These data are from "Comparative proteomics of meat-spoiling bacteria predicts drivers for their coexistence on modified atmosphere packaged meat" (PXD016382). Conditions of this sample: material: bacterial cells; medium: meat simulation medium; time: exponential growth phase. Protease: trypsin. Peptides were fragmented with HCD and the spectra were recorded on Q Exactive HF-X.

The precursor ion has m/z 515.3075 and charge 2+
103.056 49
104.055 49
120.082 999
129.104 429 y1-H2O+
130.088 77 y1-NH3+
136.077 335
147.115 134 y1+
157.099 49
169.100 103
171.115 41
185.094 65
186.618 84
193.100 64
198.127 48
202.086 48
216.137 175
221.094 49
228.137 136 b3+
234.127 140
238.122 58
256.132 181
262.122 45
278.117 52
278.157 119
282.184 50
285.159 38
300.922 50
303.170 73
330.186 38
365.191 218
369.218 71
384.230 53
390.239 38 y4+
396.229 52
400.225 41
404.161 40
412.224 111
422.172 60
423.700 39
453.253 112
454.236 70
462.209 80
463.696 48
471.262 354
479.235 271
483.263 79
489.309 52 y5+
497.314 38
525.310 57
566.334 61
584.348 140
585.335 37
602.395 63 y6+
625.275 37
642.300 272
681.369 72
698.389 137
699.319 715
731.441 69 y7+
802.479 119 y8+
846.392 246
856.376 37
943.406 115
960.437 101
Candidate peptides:
#1 AGVAEIVTAAK: 90%
PTMs: none
Elemental formula: C45H80N12O15
Calculated monoisotopic mass: 1028.5866 Da
Share of listed intensity explained: 14%
Observed mass: 1028.600 Da
Another precursor seems to contribute: SKSPALNFGYNSMK, charge 3, m/z 515.26; its peaks: b2+ 216.137, y2+ 278.157, b3+ 303.170, y3+ 365.191, b4+ 400.225, b5+ 471.262, y4+ 479.235, b6+ 584.348, y5+ 642.300, b7+ 698.389, y6+ 699.319, y7+ 846.392, y8+ 960.437